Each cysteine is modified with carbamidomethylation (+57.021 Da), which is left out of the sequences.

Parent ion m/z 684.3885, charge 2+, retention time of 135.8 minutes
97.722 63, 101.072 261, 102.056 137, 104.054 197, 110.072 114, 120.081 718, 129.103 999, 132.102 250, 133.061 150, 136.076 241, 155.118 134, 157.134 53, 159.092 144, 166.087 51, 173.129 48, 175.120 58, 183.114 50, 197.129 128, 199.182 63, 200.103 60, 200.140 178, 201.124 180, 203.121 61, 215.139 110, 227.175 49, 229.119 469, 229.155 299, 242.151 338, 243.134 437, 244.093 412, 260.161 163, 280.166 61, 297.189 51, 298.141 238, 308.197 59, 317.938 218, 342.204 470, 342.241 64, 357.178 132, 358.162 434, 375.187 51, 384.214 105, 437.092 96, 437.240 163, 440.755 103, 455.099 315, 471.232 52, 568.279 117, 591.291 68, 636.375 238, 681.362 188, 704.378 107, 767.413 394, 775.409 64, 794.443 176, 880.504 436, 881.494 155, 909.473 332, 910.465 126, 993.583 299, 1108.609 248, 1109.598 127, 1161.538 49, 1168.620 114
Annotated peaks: y1+ 132.102 | y2+ 260.161 | y3+ 375.187 | y10+ 1168.620 | b2+ 200.140 | b3+ 297.189 | b6+ 636.375 | b7+ 767.413 | b7++ 384.214 | b8+ 880.504 | b8++ 440.755 | b9+ 993.583 | b10+ 1108.609 | y2-H2O+ 242.151 | y2-NH3+ 243.134 | y3-H2O+ 357.178 | y3-NH3+ 358.162 | b2-NH3+ 183.114 | b3-NH3+ 280.166 | internal PPL 308.197 | internal LLD 342.204 | internal PPLE 437.240 | internal PLEM 471.232 | internal PPLEM 568.279 | internal PPLEML 681.362 | Q immonium 101.072 | E immonium 102.056 | M immonium 104.054
Ranking: {"KAPPLEMLLDQL": "99%"}
Mods: none
Chemical formula: C62H106N14O18S
Calculated mass: 1366.7530 Da
Backbone bonds with an ion: 8 of 11
Taxon: Nematostella vectensis
Neutral mass: 1366.762 Da
Residues the ladder does not order: K1-A2, P4-E6

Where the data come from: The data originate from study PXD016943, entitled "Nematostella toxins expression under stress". The specimen is from Nematostella vectensis. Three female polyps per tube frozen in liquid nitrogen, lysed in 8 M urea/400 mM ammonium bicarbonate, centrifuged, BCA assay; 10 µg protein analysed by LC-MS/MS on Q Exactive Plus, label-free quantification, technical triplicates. Sample conditions: material: whole polyps (3 females pooled); strain: North Carolina population; treatment: control (20 °C, normal conditions). Proteins were cut into peptides with trypsin. Fragmentation type: HCD.